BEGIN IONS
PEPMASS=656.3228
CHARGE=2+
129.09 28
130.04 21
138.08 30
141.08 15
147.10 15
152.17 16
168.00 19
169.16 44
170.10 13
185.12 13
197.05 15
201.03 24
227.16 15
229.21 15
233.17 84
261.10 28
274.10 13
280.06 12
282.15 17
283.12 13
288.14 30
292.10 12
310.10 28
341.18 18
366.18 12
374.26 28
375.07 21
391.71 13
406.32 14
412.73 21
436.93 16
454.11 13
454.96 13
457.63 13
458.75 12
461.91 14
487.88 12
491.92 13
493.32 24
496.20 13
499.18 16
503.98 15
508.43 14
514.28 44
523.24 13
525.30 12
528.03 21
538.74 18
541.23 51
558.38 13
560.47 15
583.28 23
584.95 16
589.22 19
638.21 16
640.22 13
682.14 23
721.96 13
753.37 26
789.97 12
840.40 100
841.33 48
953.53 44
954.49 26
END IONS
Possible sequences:
* M[Oxidation]LISAVS[Phospho]PEIR, 0.99
Chemical formula: C53H95N14O20PS; Monoisotopic mass: 1310.6305 Da; Intensity explained: 36%; Taxon: Mus musculus; Measured neutral mass: 1310.631 Da; Order taken from the database: M1-L2, S4-V6, P8-E9, I10-R11
Annotation:
ion	m/z
a_2+	233.17
b_2+	261.10
y_2+	288.14
y_5++	341.18
b_3+	374.26
y_4+	514.28
y_5-H3PO4+	583.28
y_7-H3PO4+	753.37
y_8-H3PO4+	840.40
y_8-H3PO4+ isotope	841.33
y_9-H3PO4+	953.53
y_9-H3PO4+ isotope	954.49

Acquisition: Origin (species): Mus musculus. The sample: material: endothelial cells; extract: phosphopeptide enrichment, Fe-NTA. The mass spectrometer was Orbitrap Fusion Lumos. Expect fragment mass errors of up to 0.5 m/z.